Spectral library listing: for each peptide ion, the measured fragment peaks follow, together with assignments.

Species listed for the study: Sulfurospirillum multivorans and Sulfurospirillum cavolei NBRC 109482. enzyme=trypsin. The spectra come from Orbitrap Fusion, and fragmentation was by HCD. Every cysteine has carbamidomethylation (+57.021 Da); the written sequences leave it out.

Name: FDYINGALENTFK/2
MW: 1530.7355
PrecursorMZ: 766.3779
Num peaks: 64
110.071 65
120.081 309 imm F
129.102 166 y(1)-18
130.086 64 y(1)-17
136.076 999 imm Y
147.113 107 y(1)
171.113 118
173.128 70
173.454 140
175.119 34
185.165 72
187.071 49
187.144 70
197.128 34
199.181 101
201.123 45
213.160 39
215.139 81 internal LE-28
217.097 73
217.137 41
227.103 35
227.175 34
235.108 114 a(2)
243.109 36 internal NGA
243.134 102 internal LE
244.093 33 internal EN
249.160 231
251.103 34 internal DY-28
261.090 35
263.103 442 b(2)
272.160 32
277.155 55 y(2)-17
279.098 56 internal DY
294.181 60 y(2)
300.155 159
355.125 33
374.173 44
395.229 71 y(3)
426.166 464 b(3)
493.244 62
509.272 135 y(4)
511.255 50
568.786 44
638.316 153 y(5)
643.379 34
674.878 46
751.400 161 y(6)
822.438 109 y(7)
879.458 349 y(8)
905.474 39
909.463 37
975.517 55
976.473 136 y(9)-17
993.501 576 y(9)
994.490 398
1020.523 39
1033.528 34
1089.556 43 y(10)-17
1106.585 174 y(10)
1134.555 41
1135.561 92
1136.564 103
1269.650 50 y(11)
1305.631 44
Probability correct: 99%

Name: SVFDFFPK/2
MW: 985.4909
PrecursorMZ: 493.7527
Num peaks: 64
110.071 82
114.091 41
120.081 297 imm F
129.102 173 y(1)-18
130.086 44 y(1)-17
136.076 20
147.113 81 y(1)
159.092 17
159.113 999 a(2)
173.128 31
173.453 59
175.119 20
177.102 31
183.149 33
185.165 126
186.124 15
187.108 146 b(2)
197.128 30
199.181 78
201.123 15
211.144 41
213.160 64
214.155 21
217.138 15
223.155 19
226.155 65 y(2)-18
227.175 35
228.134 14
235.108 26 internal FD-28
242.150 26
244.166 515 y(2)
248.160 20
251.150 29
263.103 84 internal FD
267.149 19
275.208 29
284.124 26
339.166 23
355.234 32
391.234 76 y(3)
410.171 151 internal FDF
415.238 15
418.266 35
429.248 15
433.292 18
440.262 14
461.288 24
470.204 20
497.777 19
529.245 28
531.350 49
538.303 116 y(4)
574.372 15
583.288 19
610.862 15
611.362 16
653.330 109 y(5)
659.388 27
662.391 76
775.476 164
800.399 376 y(6)
857.489 100
888.559 32
930.485 15
Probability correct: 99%